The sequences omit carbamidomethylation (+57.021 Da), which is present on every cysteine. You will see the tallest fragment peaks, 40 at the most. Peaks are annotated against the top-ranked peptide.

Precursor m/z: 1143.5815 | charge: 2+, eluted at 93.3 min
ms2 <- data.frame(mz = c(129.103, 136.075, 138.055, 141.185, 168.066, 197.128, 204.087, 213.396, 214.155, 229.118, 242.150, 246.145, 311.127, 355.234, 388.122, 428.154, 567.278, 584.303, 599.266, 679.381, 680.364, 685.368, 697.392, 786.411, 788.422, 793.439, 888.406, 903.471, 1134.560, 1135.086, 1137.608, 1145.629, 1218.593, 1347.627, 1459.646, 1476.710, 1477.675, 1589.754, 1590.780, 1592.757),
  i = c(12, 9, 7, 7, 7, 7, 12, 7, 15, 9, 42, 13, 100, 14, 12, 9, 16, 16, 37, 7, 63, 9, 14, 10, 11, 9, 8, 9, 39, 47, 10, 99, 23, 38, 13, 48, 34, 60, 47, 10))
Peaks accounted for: 246.15 -> y2 +NL, 788.42 -> y7, 903.47 -> y8 +D, 1218.59 -> y11 +SDI, 1347.63 -> y12 +E, 1476.71 -> y13 +E, 1589.75 -> y14 +L, 242.15 -> b2 +QL, 355.23 -> b3 +I, 584.30 -> b5 +DN, 697.39 -> b6 +I, 229.12 -> y2-NH3, 1459.65 -> y13-NH3, 567.28 -> b5-NH3, 679.38 -> b6-H2O, 680.36 -> b6-NH3, 793.44 -> b7-NH3, 214.16 -> a2, 1134.56 -> p-H2O²⁺
Interpretation: QLIDNILEESDIDRDGTINL
Chance of being right: 0.99
Other contenders: none in contention
Mods: none | Molecular formula: C96H160N26O38 | Bond coverage: 10 of 19 | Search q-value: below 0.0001 | Termini: one end was not made by the enzyme | Order not shown by the fragments: Q1-L2, D4-N5, S10-I12, R14-I18, N19-L20

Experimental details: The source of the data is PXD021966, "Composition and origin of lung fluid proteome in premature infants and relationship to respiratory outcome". Sample from Homo sapiens. Experimental condition: material: tracheal aspirate; clinical group: intubated premature infant with lung injury. Digestion was done with trypsin. Fragmentation: HCD; instrument: Q Exactive.